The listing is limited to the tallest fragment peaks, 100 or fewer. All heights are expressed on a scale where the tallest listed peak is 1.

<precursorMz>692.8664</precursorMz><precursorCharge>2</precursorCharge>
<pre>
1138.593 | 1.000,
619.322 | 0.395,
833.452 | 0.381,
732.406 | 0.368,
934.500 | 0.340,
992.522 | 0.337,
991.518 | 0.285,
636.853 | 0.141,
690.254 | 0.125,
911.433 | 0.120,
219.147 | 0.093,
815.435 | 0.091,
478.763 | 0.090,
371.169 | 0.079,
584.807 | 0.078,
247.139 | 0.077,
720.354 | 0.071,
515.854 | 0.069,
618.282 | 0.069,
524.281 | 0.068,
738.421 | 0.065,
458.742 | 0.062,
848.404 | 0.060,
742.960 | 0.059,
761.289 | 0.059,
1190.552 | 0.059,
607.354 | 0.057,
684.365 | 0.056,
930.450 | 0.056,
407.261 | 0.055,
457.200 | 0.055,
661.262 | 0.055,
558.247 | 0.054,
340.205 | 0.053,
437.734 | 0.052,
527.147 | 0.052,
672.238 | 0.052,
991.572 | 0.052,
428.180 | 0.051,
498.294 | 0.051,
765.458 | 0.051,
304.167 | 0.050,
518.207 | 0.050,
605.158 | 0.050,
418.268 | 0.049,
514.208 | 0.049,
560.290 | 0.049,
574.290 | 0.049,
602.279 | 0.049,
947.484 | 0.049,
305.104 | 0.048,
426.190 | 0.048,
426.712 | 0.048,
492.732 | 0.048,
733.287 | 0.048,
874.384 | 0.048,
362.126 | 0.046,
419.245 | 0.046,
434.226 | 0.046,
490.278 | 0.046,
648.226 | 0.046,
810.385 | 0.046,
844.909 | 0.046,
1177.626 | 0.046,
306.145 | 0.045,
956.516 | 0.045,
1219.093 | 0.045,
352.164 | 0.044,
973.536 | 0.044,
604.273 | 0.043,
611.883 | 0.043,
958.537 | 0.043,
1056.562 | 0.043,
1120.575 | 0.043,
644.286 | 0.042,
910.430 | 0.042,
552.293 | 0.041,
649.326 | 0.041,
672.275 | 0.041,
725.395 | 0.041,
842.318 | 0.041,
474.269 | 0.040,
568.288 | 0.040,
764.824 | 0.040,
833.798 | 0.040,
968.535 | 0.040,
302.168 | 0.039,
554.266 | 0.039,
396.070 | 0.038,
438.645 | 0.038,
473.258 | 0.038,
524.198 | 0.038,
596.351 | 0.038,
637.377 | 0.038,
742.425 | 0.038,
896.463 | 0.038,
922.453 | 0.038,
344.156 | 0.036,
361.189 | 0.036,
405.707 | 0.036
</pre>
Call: FVFGTTLEAIMR (0.99)
Formula: C64H101N15O17S | Theoretical neutral mass: 1383.7221 Da | Mass error: -2.8 ppm | Intensity explained: 45% | Backbone bonds with an ion: 8 of 11 | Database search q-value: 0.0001 | Order not shown by the fragments: F1-V2, I10-R12
Peak assignments: 1138.593 is y10+, 619.322 is y5+, 833.452 is y7+, 732.406 is y6+, 934.500 is y8+, 992.522 is y9+ 13C, 991.518 is y9+, 219.147 is a2+, 815.435 is y7-H2O+, 458.742 is y8-H2O++, 304.167 is internal-VFG, 419.245 is y3+, 490.278 is y4+, 306.145 is internal-FGT, 1120.575 is y10-H2O+, 473.258 is y4-NH3+

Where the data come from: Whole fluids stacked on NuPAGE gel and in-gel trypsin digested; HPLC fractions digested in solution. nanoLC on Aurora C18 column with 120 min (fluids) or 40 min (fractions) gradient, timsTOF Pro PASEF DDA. Digest: trypsin. Measured on timsTOF Pro.